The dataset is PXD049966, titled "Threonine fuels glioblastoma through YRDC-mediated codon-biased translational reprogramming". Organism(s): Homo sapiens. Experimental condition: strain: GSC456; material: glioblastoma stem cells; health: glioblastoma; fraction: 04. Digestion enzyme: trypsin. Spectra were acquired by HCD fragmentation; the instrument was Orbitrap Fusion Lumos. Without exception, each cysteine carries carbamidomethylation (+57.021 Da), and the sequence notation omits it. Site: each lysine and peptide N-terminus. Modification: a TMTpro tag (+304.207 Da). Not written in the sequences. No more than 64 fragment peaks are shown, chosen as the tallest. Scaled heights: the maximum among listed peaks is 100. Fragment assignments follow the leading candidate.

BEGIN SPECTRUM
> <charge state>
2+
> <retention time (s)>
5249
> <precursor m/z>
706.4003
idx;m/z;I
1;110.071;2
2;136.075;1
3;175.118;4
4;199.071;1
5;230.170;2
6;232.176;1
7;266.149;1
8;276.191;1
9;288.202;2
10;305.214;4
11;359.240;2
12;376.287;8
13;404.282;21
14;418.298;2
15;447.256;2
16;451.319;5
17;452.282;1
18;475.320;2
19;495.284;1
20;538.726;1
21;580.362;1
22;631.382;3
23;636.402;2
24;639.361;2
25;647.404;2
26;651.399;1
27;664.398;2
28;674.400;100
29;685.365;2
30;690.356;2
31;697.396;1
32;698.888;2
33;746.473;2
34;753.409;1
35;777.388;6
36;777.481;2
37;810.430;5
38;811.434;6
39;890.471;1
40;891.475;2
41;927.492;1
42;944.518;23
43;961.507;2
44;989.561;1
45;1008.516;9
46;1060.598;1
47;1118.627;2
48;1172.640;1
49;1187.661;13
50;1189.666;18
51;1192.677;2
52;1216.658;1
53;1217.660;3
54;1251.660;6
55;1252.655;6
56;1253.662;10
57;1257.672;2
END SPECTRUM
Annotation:
175.12,y1
288.20,y2
359.24,y3
1008.52,y8
404.28,b1
664.40,b3
777.48,b4
944.52,y8-CH4SO
989.56,b6-CH4SO
1060.60,b7-CH4SO
376.29,a1
636.40,a3
674.40,precursor-CH4SO++
697.40,precursor-H2O++
136.08,imm(Y)
305.21,intact tag
Rank 1: VPYLM[Oxidation]EAIR, 0.99
Modified residues: oxidation on M5
Chemical formula: C58[13C]7H107N13[15N]2O17S
Theoretical neutral mass: 1410.7866 Da
Mass error: -0.4 ppm
Explained intensity: 59%
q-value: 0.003
Taxon: Homo sapiens
Cleavage: one end was not made by the enzyme
Stretches of unproven order: P2-Y3, M5-E6